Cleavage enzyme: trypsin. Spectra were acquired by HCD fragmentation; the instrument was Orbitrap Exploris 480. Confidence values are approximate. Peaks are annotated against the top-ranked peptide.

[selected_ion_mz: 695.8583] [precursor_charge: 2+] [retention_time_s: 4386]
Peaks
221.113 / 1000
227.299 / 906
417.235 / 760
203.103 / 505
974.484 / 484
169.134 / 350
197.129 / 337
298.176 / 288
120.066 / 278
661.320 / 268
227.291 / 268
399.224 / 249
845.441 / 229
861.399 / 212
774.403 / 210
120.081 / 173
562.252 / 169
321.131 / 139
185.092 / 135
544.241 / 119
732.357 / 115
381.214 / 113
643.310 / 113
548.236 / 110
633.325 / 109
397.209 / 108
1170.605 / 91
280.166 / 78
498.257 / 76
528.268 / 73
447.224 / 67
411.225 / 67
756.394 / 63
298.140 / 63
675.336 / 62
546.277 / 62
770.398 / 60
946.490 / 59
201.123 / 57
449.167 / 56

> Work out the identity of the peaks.
- 120.066: y(1) +T
- 221.113: y(2) +T
- 417.235: y(4) +PV
- 546.277: y(5) +E
- 447.224: b(4)
- 562.252: b(5) +D
- 661.320: b(6) +V
- 774.403: b(7) +I
- 845.441: b(8) +A
- 974.484: b(9) +E
- 1170.605: b(11) +PV
- 203.103: y(2)-H2O
- 399.224: y(4)-H2O
- 528.268: y(5)-H2O
- 544.241: b(5)-H2O
- 643.310: b(6)-H2O
- 756.394: b(7)-H2O
- 633.325: a(6)
- 946.490: a(9)
- 169.134: int. PV-CO
- 197.129: int. PV
- 201.123: int. VT
- 280.166: int. PVT-H2O
- 298.140: int. AEP
- 298.176: int. PVT
- 397.209: int. AEPV
- 411.225: int. IAEP
- 449.167: int. GFED
- 120.081: F immonium

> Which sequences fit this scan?
LGFEDVIAEPVTT
Confidence in the match: almost certain, 99%
Other possibilities: -

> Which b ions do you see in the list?
b4, b5, b6, b7, b8, b9 and b11.

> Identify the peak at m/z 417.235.
m/z 417.235 corresponds to y(4), i.e. the last 4 residues (PVTT), charge 1+.